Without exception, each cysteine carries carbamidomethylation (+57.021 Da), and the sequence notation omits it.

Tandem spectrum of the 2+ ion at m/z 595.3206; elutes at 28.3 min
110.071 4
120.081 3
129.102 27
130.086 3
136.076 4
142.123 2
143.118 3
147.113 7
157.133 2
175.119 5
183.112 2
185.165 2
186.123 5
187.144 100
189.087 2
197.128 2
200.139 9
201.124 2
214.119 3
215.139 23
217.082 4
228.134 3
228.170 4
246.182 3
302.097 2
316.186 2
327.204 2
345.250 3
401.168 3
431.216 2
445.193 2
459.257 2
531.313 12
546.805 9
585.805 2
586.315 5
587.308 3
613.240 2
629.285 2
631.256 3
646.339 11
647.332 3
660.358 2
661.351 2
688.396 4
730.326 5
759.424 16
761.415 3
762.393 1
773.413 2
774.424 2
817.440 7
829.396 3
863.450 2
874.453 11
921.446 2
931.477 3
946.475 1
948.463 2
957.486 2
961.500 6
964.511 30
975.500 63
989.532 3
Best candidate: TITDIN[Deamidated]GEVVK
Reliability: 99%
Mods: deamidation on N6
Monoisotopic mass: 1188.6238 Da
Precursor error: +2.4 ppm
Explained intensity: 67%
Backbone bonds with an ion: 8 of 10
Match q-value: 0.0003
Neutral mass: 1188.627 Da
Peak annotations: 187.144 = a2 | 975.500 = y9 | 129.102 = y1-H2O | 215.139 = b2 | 759.424 = y7 | 531.313 = y5 | 874.453 = y8 | 646.339 = y6 | 147.113 = y1 | 586.315 = p-H2O^2 | 217.082 = TD internal | 228.170 = y2-H2O | 130.086 = y1-NH3 | 246.182 = y2 | 345.250 = y3 | 401.168 = DIN[Deamidated]G internal | 445.193 = TDIN[Deamidated] internal | 316.186 = b3 | 431.216 = b4 | 189.087 = TD-CO internal | 302.097 = N[Deamidated]GE internal | 197.128 = b2-H2O | 957.486 = y9-H2O

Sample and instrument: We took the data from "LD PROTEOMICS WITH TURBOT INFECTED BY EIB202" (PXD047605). The sample under study is from Scophthalmus maximus. Sample conditions: material: liver lipid droplets; time: 48 hours post-injection; treatment: PBS injection (control). Digestion of the proteins employed trypsin. Spectra from Q Exactive HF, fragmentation method HCD.